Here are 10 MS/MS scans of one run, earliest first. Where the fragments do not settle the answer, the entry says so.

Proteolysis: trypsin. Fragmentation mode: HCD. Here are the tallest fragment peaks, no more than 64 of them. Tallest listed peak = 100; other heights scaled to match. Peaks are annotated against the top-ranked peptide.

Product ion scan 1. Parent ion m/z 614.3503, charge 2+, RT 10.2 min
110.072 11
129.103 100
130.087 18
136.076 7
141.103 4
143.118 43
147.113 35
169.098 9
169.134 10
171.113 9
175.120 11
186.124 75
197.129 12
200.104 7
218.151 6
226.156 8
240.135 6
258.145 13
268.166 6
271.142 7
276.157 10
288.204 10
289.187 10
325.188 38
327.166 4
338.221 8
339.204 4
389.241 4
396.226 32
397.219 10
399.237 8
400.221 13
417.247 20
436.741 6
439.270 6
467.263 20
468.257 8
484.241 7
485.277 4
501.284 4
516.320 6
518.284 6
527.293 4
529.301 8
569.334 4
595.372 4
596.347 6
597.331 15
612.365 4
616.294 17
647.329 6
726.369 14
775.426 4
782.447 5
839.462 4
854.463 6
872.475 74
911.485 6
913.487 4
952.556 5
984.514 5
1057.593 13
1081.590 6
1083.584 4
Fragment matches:
129.103 y1-18
872.475 y7
143.118 a2
147.113 y1
130.087 y1-17
597.331 internal-PKEEI
726.369 internal-PKEEIE
258.145 y2-18
1057.593 y9
276.157 y2
171.113 b2
338.221 b4-18
529.301 y9(2+)
484.241 internal-PKEE
436.741 y7(2+)
854.463 y7-18
1081.590 b10
647.329 y5
518.284 y4
952.556 b9
839.462 b8
389.241 y3
775.426 y6
339.204 b4-17
ID: GIGKPKEEIEK
Confidence: 99%
Mods: none; Precursor mass error: -0.8 ppm; Backbone bonds with an ion: 8 of 10; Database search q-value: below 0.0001

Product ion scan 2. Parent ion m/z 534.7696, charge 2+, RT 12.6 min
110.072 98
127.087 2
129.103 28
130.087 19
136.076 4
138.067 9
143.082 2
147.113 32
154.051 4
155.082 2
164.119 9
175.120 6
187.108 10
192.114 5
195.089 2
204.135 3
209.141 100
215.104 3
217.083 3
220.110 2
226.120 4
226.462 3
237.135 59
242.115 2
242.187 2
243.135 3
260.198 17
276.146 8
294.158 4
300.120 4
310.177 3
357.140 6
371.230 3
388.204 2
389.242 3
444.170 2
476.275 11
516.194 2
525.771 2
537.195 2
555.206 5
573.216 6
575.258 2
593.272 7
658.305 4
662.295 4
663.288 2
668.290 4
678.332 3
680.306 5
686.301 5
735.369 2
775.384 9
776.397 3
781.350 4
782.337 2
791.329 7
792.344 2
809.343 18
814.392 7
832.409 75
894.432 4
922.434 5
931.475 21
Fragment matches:
209.141 a2
110.072 immonium H
832.409 y8
237.135 b2
147.113 y1
129.103 y1-18
931.475 y9
130.087 y1-17
809.343 b8
260.198 y2
476.275 y4
775.384 y7
276.146 b3-18
791.329 b8-18
593.272 b6
814.392 y8-18
357.140 internal-GPSD
922.434 b9
680.306 b7
662.295 b7-18
894.432 a9
300.120 internal-PSD
294.158 b3
781.350 a8
389.242 y3
217.083 internal-SE
371.230 y3-18
678.332 y6
243.135 internal-EL
127.087 internal-GP-28
575.258 b6-18
155.082 internal-GP
242.187 y2-18
525.771 precursor-18(2+)
516.194 internal-PSDSE
242.115 internal-GPS
ID: HVGPSDSELK
Confidence: 99%
Mods: none; Precursor mass error: -0.1 ppm; Backbone bonds with an ion: 8 of 9; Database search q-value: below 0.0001

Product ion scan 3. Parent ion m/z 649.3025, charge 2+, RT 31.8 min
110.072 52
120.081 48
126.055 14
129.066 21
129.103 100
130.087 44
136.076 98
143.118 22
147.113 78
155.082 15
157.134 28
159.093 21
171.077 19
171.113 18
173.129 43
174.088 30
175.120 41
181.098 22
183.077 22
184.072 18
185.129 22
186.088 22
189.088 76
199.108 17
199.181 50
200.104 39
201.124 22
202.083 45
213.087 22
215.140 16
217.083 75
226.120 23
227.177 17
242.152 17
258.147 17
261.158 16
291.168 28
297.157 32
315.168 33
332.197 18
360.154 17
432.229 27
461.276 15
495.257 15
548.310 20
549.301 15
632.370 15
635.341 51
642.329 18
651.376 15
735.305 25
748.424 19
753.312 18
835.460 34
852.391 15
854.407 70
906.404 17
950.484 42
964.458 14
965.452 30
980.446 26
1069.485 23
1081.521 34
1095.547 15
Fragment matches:
129.103 y1-18
147.113 y1
189.088 a2
217.083 b2
635.341 y7
130.087 y1-17
950.484 y10
835.460 y9
1081.521 y11
291.168 y3
548.310 y6
748.424 y8
258.147 internal-SGI
461.276 y5
ID: SEMDSLSSGIGSK
Confidence: 99%
Mods: none; Precursor mass error: +2.8 ppm; Backbone bonds with an ion: 9 of 12; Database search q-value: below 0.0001
Likely interfering peptide: NSIQPDFYANK (2+), giving b2 202.083, y2 261.158, b3 315.168, y3 332.197, y4 495.257, y5 642.329, y7 854.407, y9 1095.547

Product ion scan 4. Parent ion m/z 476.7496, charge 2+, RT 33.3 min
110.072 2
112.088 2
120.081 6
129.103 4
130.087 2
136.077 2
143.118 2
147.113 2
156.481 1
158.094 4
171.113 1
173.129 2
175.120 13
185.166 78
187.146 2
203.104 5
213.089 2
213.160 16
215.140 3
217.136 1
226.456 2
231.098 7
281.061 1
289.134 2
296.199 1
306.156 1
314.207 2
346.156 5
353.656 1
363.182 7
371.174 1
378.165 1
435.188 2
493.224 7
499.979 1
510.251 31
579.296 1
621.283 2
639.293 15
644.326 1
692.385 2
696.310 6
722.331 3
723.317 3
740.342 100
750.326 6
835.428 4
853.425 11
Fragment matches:
740.342 y6
185.166 a2
510.251 y4
213.160 b2
639.293 y5
175.120 y1
853.425 y7
231.098 internal-TE
493.224 y4-17
363.182 y3
120.081 immonium F
203.104 internal-TE-28
346.156 y3-17
158.094 y1-17
722.331 y6-18
723.317 y6-17
215.140 internal-IT
289.134 y2-17
621.283 y5-18
112.088 immonium R-17
314.207 b3
187.146 internal-IT-28
435.188 internal-TEFG
213.089 internal-TE-18
296.199 b3-18
378.165 internal-TEF
ID: VITEFGMR
Confidence: 99%
Mods: none; Precursor mass error: -0.1 ppm; Backbone bonds with an ion: 6 of 7; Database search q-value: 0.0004

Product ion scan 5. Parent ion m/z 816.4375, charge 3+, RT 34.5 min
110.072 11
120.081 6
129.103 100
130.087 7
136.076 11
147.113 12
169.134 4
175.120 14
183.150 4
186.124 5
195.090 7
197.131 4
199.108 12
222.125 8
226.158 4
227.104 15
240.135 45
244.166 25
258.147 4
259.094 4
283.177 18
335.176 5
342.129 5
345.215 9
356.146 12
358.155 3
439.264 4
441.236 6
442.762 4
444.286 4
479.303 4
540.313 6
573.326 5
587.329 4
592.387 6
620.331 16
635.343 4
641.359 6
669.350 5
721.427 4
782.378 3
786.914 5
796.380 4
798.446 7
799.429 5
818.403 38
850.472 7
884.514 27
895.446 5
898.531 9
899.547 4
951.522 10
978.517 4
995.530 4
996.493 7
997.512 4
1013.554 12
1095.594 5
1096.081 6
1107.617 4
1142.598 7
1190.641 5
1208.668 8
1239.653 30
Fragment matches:
129.103 y1-18
240.135 b2-18
1239.653 y11
884.514 y8
244.166 y2
283.177 internal-KPG
620.331 y11(2+)
1013.554 y9
147.113 y1
356.146 internal-PEE
345.215 y3
1208.668 b11
1142.598 y10
130.087 y1-17
441.236 internal-EPTL
540.313 b5
641.359 internal-PTLEVT
592.387 internal-PGKPVI
669.350 internal-PVIEET
573.326 y5
1095.594 y20(2+)
1190.641 b11-18
258.147 b2
442.762 y8(2+)
444.286 y4
226.158 y2-18
995.530 y9-18
479.303 internal-PGKPV
1107.617 b10
ID: EKPGKPVIEETPEEPTLEVTPK
Confidence: 99%
Mods: none; Precursor mass error: +2.6 ppm; Backbone bonds with an ion: 12 of 21; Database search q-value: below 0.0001

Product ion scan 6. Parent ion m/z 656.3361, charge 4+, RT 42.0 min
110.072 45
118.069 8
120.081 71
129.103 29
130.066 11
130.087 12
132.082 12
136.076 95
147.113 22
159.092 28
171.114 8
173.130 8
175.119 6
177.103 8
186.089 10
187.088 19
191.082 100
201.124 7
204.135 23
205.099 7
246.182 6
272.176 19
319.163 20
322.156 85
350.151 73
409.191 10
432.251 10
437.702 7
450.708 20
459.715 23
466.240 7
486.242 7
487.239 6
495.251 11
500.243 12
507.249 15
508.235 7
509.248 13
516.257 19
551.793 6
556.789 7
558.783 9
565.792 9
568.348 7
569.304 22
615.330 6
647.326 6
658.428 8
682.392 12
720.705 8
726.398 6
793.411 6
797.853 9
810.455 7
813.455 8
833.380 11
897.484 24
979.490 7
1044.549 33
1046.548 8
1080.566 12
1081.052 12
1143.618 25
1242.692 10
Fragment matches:
136.076 immonium Y
322.156 a2
350.151 b2
120.081 immonium F
110.072 immonium H
1044.549 y9
129.103 y1-18
159.092 immonium W
1143.618 y10
897.484 y8
204.135 y2
147.113 y1
569.304 y5
319.163 y3
682.392 y6
130.087 y1-17
186.089 internal-AN
1242.692 y11
432.251 y4
720.705 y21(3+)
171.114 internal-IG
173.130 internal-TV-28
201.124 internal-TV
810.455 y7
466.240 internal-SQLH
ID: YWIGGAANHATHTVVFSQLHIDGK
Confidence: 99%
Mods: none; Precursor mass error: +0.5 ppm; Backbone bonds with an ion: 13 of 23; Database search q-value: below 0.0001

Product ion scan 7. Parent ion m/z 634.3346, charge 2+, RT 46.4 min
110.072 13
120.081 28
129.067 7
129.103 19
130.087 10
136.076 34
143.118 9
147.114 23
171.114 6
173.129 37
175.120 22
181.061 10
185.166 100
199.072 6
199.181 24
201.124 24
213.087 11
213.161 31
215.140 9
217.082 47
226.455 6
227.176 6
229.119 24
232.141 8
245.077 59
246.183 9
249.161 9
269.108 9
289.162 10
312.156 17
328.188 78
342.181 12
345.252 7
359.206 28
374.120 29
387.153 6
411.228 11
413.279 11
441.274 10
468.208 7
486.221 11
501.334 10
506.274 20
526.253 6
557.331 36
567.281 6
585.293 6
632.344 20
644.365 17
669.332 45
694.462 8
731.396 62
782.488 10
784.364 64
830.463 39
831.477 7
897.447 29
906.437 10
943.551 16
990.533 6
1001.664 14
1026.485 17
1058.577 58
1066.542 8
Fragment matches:
175.120 y1
110.072 immonium H
342.181 b5
143.118 a2
585.293 b8
567.281 b8-18
171.114 b2
ID: LGGGGGVSRHGASR
Confidence: 75%
Could also be: SLGADLAIDYTK isolated at M+1 5%
The evidence is split between these peptides.

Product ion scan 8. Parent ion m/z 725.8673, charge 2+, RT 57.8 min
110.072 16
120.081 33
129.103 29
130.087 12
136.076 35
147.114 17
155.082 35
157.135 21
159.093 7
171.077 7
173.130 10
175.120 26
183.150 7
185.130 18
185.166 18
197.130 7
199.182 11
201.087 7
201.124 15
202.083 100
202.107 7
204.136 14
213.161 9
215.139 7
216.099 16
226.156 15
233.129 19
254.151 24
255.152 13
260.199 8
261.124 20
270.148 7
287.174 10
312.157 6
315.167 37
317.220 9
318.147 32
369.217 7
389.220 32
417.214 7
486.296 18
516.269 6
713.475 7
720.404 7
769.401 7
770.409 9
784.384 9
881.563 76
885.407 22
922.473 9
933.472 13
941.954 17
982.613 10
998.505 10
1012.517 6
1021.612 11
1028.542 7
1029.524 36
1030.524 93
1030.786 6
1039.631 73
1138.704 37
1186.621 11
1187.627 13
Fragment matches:
120.081 immonium F
129.103 y1-18
486.296 y4
147.114 y1
216.099 b2
130.087 y1-17
922.473 y8
260.199 y2
720.404 y6
417.214 y7-18(2+)
312.157 b3-17
ID: QSLAEAMSFPELK
Confidence: 90%
Mods: none; Precursor mass error: +1.8 ppm; Backbone bonds with an ion: 6 of 12; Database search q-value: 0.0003

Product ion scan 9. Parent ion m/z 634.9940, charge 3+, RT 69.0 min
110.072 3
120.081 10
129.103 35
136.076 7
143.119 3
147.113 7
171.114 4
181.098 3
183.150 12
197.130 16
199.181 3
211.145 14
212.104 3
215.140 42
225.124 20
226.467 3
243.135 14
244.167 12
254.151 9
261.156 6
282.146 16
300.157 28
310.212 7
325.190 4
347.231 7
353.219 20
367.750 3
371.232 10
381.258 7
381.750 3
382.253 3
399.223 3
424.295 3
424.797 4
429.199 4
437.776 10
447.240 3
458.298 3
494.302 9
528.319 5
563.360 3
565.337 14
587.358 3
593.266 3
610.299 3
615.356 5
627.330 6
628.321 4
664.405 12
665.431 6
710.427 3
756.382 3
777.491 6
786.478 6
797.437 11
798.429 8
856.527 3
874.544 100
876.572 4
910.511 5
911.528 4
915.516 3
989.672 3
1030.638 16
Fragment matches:
129.103 y1-18
300.157 b3
282.146 b3-18
244.167 y2
147.113 y1
786.478 y8
429.199 b4
171.114 b2
915.516 y9
458.298 y4
756.382 b7
143.119 a2
ID: IGEELVDMTEGTGLTLPK
Confidence: 90%
Mods: none; Precursor mass error: -2.8 ppm; Backbone bonds with an ion: 9 of 17; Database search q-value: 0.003

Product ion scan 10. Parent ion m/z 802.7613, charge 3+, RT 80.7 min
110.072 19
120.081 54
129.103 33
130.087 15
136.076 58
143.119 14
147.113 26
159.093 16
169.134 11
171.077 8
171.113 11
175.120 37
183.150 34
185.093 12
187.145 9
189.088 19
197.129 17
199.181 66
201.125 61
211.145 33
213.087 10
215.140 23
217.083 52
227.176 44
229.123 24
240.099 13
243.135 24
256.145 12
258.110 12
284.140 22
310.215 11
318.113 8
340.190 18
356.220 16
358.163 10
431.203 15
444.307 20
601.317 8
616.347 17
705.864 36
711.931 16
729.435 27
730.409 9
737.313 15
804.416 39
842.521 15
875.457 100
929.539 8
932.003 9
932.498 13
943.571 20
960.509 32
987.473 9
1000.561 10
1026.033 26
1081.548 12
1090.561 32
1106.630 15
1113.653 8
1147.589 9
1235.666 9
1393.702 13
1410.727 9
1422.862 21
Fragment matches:
875.457 y13(2+)
199.181 a2
136.076 immonium Y
227.176 b2
175.120 y1
705.864 y10(2+)
960.509 y15(2+)
1090.561 y17(2+)
1026.033 y16(2+)
444.307 y3
340.190 internal-PLE
159.093 immonium W
356.220 b3
1393.702 y10-17
932.498 y14(2+)+i
1081.548 y17-18(2+)
1410.727 y10
932.003 y14(2+)
318.113 internal-EMG
ID: ILEMGLPLEPYEWYLDLRR
Confidence: 90%
Mods: none; Precursor mass error: +6.9 ppm; Backbone bonds with an ion: 8 of 18; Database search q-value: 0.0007
Likely interfering peptide: DIETSPMPLPVILAINHATFVK (3+), giving y1 147.113, b3 358.163, y9 1000.561, y10 1113.653, y13 1422.862